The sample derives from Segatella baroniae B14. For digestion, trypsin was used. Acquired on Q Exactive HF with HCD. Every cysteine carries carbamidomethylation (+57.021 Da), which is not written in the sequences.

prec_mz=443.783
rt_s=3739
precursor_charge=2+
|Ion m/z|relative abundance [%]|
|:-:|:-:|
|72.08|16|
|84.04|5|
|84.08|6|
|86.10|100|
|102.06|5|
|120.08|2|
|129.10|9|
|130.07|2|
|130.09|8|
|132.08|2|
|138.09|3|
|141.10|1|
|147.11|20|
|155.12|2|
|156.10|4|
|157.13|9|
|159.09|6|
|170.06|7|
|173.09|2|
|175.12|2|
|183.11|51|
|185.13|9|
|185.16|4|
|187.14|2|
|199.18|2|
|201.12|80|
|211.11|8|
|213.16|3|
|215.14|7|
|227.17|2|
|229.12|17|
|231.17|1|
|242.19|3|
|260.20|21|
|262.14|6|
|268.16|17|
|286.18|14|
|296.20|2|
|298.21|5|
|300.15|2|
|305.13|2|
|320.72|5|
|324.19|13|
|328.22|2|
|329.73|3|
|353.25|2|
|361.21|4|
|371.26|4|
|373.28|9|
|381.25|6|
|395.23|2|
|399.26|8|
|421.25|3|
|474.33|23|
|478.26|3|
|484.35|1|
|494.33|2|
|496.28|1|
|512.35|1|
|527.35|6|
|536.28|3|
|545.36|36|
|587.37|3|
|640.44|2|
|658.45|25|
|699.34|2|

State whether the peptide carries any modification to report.
No, none to report.

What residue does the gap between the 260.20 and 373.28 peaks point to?
Subtraction gives 113.08, which matches the residue mass of leucine or isoleucine (L/I) (113.08).

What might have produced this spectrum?
- EVLATLLK (prob. 99%)

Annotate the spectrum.
72.08  Imm-V
84.04  Imm-E-H2O
84.08  Imm-K-NH3
86.10  Imm-L/I
102.06  a1
129.10  y1-H2O
130.09  y1-NH3
147.11  y1
157.13  internal LA-CO
173.09  internal AT
185.13  internal LA
185.16  internal VL-CO
187.14  internal TL-CO
199.18  internal LL-CO
201.12  a2
211.11  b2-H2O
213.16  internal VL
215.14  internal TL
227.17  internal LL
229.12  b2
242.19  y2-H2O
260.20  y2
268.16  internal LAT-H2O
286.18  internal LAT
320.72  y6-H2O^2
324.19  b3-H2O
328.22  internal TLL
329.73  y6^2
373.28  y3
395.23  b4-H2O
399.26  internal LATL
474.33  y4
496.28  b5-H2O
527.35  y5-H2O
545.36  y5
640.44  y6-H2O
658.45  y6

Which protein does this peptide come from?
Dipeptidyl-peptidase (PBR_0035, D8DXK2), residues 449 to 456.

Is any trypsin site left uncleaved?
There are none.